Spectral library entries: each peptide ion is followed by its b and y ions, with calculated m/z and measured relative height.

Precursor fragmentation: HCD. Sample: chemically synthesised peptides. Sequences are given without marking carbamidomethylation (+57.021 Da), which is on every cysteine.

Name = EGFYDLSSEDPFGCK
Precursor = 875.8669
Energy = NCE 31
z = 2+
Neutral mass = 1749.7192
Mass | I(rel) % | label
608.286 | 100 | y5
1026.420 | 48 | y9
939.388 | 24 | y8
1254.531 | 22 | y11
364.165 | 21 | y3
334.140 | 20 | b3
187.071 | 19 | b2
1139.504 | 18 | y10
723.313 | 15 | y6
1417.594 | 9 | y12
307.143 | 8 | y2
852.356 | 7 | y7
511.233 | 6 | y4
612.230 | 6 | b5
147.113 | 3 | y1
725.314 | 2 | b6
497.203 | 1 | b4
812.346 | 1 | b7
570.255 | 1 | y10²⁺
1143.448 | 1 | b10
1564.662 | 1 | y13
//

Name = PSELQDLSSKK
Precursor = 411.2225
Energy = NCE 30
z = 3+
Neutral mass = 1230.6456
Mass | I(rel) % | label
449.272 | 100 | y4
670.304 | 49 | b6
427.219 | 47 | b4
314.135 | 41 | b3
677.383 | 37 | y6
562.356 | 25 | y5
362.240 | 20 | y3
147.113 | 18 | y1
281.682 | 14 | y5²⁺
275.208 | 13 | y2
567.804 | 12 | y10²⁺
185.092 | 12 | b2
555.277 | 12 | b5
805.441 | 8 | y7
459.766 | 7 | y8²⁺
918.525 | 6 | y8
225.140 | 5 | y4²⁺
339.195 | 3 | y6²⁺
//

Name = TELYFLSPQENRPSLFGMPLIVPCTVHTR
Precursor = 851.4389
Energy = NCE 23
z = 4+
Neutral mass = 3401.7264
Mass | I(rel) % | label
870.425 | 100 | y7
231.098 | 61 | b2
344.182 | 52 | b3
879.453 | 47 | y23³⁺
435.716 | 47 | y7²⁺
850.442 | 41 | y22³⁺
917.147 | 29 | y24³⁺
646.861 | 28 | y11²⁺
507.245 | 26 | b4
966.170 | 23 | y25³⁺
969.493 | 21 | y8
767.397 | 20 | b6
1020.525 | 19 | y26³⁺
654.313 | 18 | b5
485.250 | 11 | y8²⁺
854.429 | 10 | b7
1292.714 | 10 | y11
1082.578 | 9 | y9
814.426 | 9 | y14²⁺
1161.085 | 7 | b20²⁺
1275.159 | 7 | y22²⁺
1162.604 | 6 | y20²⁺
990.497 | 6 | b17²⁺
175.119 | 6 | y1
818.091 | 5 | y21³⁺
732.391 | 5 | y19³⁺
775.405 | 4 | y20³⁺
613.342 | 4 | y5
541.792 | 3 | y9²⁺
276.167 | 3 | y2
//

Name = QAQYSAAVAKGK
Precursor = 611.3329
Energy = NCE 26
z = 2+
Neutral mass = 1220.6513
Mass | I(rel) % | label
894.504 | 100 | y9
731.441 | 93 | y8
1022.563 | 66 | y10
328.162 | 53 | b3
200.103 | 47 | b2
644.409 | 46 | y7
511.785 | 46 | y10²⁺
403.266 | 44 | y4
573.372 | 40 | y6
204.134 | 40 | y2
547.304 | 30 | y11²⁺
332.229 | 21 | y3
502.335 | 19 | y5
447.756 | 15 | y9²⁺
1093.600 | 13 | y11
491.225 | 11 | b4
147.113 | 10 | y1
819.400 | 8 | b8
538.280 | 7 | b11²⁺
578.257 | 6 | b5
720.331 | 4 | b7
1075.553 | 4 | b11
890.437 | 4 | b9
//

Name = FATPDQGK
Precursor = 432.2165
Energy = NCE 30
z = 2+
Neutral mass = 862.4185
Mass | I(rel) % | label
544.273 | 100 | y5
219.113 | 66 | b2
645.320 | 61 | y6
272.640 | 28 | y5²⁺
716.357 | 25 | y7
332.193 | 25 | y3
447.220 | 17 | y4
323.164 | 15 | y6²⁺
147.113 | 12 | y1
320.160 | 11 | b3
204.134 | 5 | y2
//

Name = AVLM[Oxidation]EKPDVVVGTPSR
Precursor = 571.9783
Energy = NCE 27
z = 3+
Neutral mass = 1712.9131
Mass | I(rel) % | label
517.273 | 100 | y5
616.341 | 68 | y6
772.411 | 36 | y14²⁺
999.518 | 30 | b9
1098.586 | 20 | b10
715.869 | 19 | y13²⁺
500.263 | 19 | b9²⁺
171.113 | 17 | b2
359.204 | 15 | y3
460.251 | 12 | y4
715.410 | 11 | y7
549.797 | 10 | b10²⁺
1026.558 | 6 | y10
900.450 | 6 | b8
560.275 | 5 | b5
284.197 | 5 | b3
308.674 | 4 | y6²⁺
431.232 | 4 | b4
642.351 | 4 | y12²⁺
599.331 | 4 | b11²⁺
929.505 | 3 | y9
577.830 | 3 | y11²⁺
688.370 | 3 | b6
180.106 | 2 | y3²⁺
513.783 | 2 | y10²⁺
358.208 | 2 | y7²⁺
230.629 | 2 | y4²⁺
175.119 | 1 | y1
814.478 | 1 | y8
627.842 | 1 | b12²⁺
1197.655 | 1 | b11
262.151 | 1 | y2
821.945 | 1 | y15²⁺
678.366 | 1 | b13²⁺
1283.695 | 1 | y12
1154.653 | 1 | y11
1254.676 | 1 | b12
393.215 | 1 | b7²⁺
259.140 | 1 | y5²⁺
//

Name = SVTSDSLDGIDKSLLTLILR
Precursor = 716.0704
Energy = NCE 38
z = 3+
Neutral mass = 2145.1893
Mass | I(rel) % | label
187.108 | 100 | b2
928.619 | 93 | y8
728.940 | 86 | y13²⁺
175.119 | 72 | y1
615.419 | 69 | y5
728.503 | 61 | y6
1456.873 | 60 | y13
1171.741 | 49 | y10
1056.714 | 45 | y9
841.587 | 40 | y7
980.552 | 28 | y18²⁺
1341.846 | 26 | y12
401.287 | 25 | y3
828.998 | 23 | y15²⁺
886.512 | 23 | y16²⁺
671.427 | 22 | y12²⁺
785.482 | 21 | y14²⁺
288.203 | 17 | y2
930.028 | 16 | y17²⁺
514.371 | 15 | y4
528.861 | 13 | y9²⁺
288.155 | 13 | b3
1284.825 | 11 | y11
586.374 | 8 | y10²⁺
//

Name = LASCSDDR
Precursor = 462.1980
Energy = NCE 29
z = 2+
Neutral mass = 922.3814
Mass | I(rel) % | label
739.268 | 100 | y6
810.305 | 35 | y7
185.128 | 32 | b2
492.205 | 26 | y4
290.146 | 23 | y2
175.119 | 18 | y1
370.137 | 15 | y6²⁺
652.236 | 12 | y5
326.621 | 5 | y5²⁺
//

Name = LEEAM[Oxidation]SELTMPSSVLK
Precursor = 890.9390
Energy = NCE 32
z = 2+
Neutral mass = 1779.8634
Mass | I(rel) % | label
630.382 | 100 | y6
243.134 | 62 | b2
372.177 | 31 | b3
1191.629 | 27 | y11
862.470 | 25 | y8
975.554 | 23 | y9
443.214 | 19 | b4
147.113 | 16 | y1
761.423 | 15 | y7
260.197 | 15 | y2
1338.664 | 13 | y12
1104.597 | 11 | y10
1409.701 | 6 | y13
446.297 | 6 | y4
359.265 | 6 | y3
590.249 | 5 | b5
1538.744 | 3 | y14
1020.455 | 3 | b9
533.329 | 3 | y5
677.281 | 3 | b6
//

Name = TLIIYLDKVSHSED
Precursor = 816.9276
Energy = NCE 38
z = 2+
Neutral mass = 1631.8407
Mass | I(rel) % | label
215.139 | 100 | b2
328.223 | 37 | b3
574.210 | 19 | y5
1192.548 | 15 | y10
487.178 | 13 | y4
801.374 | 11 | y7
1029.485 | 11 | y9
916.401 | 10 | y8
673.279 | 7 | y6
1305.632 | 7 | y11
441.307 | 5 | b4
596.778 | 3 | y10²⁺
350.119 | 2 | y3
//

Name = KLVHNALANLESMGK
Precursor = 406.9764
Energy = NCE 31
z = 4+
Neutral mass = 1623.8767
Mass | I(rel) % | label
422.207 | 100 | y4
204.134 | 87 | y2
147.113 | 57 | y1
332.200 | 51 | b6²⁺
388.742 | 39 | b7²⁺
481.283 | 38 | b9²⁺
424.261 | 37 | b8²⁺
551.249 | 35 | y5
335.175 | 27 | y3
847.515 | 23 | b8
961.558 | 22 | b9
663.394 | 19 | b6
478.314 | 15 | b4
296.682 | 13 | b5²⁺
776.478 | 11 | b7
242.186 | 9 | b2
211.607 | 4 | y4²⁺
537.825 | 2 | b10²⁺
//

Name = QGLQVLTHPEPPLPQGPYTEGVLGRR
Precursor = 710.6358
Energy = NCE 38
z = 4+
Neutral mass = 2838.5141
Mass | I(rel) % | label
715.381 | 100 | y13²⁺
868.976 | 86 | y16²⁺
982.023 | 36 | y18²⁺
175.119 | 35 | y1
579.653 | 32 | y16³⁺
299.171 | 32 | b3
820.449 | 30 | y15²⁺
602.825 | 29 | y11²⁺
186.087 | 13 | b2
657.415 | 12 | y6
771.923 | 11 | y14²⁺
574.315 | 11 | y10²⁺
666.855 | 11 | y12²⁺
329.211 | 10 | y6²⁺
477.256 | 10 | y13³⁺
649.349 | 5 | b12²⁺
501.326 | 5 | y4
1429.755 | 4 | y13
1204.643 | 4 | y11
1050.553 | 4 | y19²⁺
1050.569 | 4 | y9
933.497 | 4 | y17²⁺
388.242 | 4 | y3
887.506 | 3 | y8
786.458 | 3 | y7
885.485 | 3 | y24³⁺
1147.622 | 2 | y10
526.298 | 2 | b5
444.257 | 2 | y8²⁺
846.957 | 2 | b16²⁺
427.230 | 2 | b4
1101.077 | 2 | y20²⁺
393.733 | 2 | y7²⁺
877.489 | 2 | b8
130.085 | 2 | y3³⁺
383.212 | 1 | y10³⁺
1157.619 | 1 | y21²⁺
525.788 | 1 | y9²⁺
700.704 | 1 | y19³⁺
514.951 | 1 | y14³⁺
547.302 | 1 | y15³⁺
600.394 | 1 | y5
439.248 | 1 | b8²⁺
734.387 | 1 | y20³⁺
//

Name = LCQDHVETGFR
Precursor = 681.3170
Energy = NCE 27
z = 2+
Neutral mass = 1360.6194
Mass | I(rel) % | label
624.775 | 100 | y10²⁺
1088.512 | 50 | y9
845.426 | 44 | y7
708.367 | 41 | y6
274.122 | 38 | b2
960.453 | 37 | y8
609.299 | 34 | y5
753.335 | 29 | b6
544.760 | 29 | y9²⁺
480.257 | 28 | y4
654.266 | 21 | b5
882.377 | 21 | b7
517.208 | 13 | b4
379.209 | 13 | y3
175.119 | 13 | y1
423.217 | 12 | y7²⁺
480.730 | 7 | y8²⁺
402.181 | 7 | b3
983.425 | 6 | b8
//

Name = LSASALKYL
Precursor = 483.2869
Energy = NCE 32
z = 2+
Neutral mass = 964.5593
Mass | I(rel) % | label
423.260 | 100 | y3
201.123 | 95 | b2
852.483 | 57 | y8
430.230 | 52 | b5
694.413 | 47 | y6
295.165 | 44 | y2
765.451 | 42 | y7
536.344 | 31 | y4
607.381 | 29 | y5
132.102 | 27 | y1
272.160 | 22 | b3
834.472 | 19 | b8
359.193 | 6 | b4
543.314 | 4 | b6
417.740 | 3 | b8²⁺
347.710 | 2 | y6²⁺
//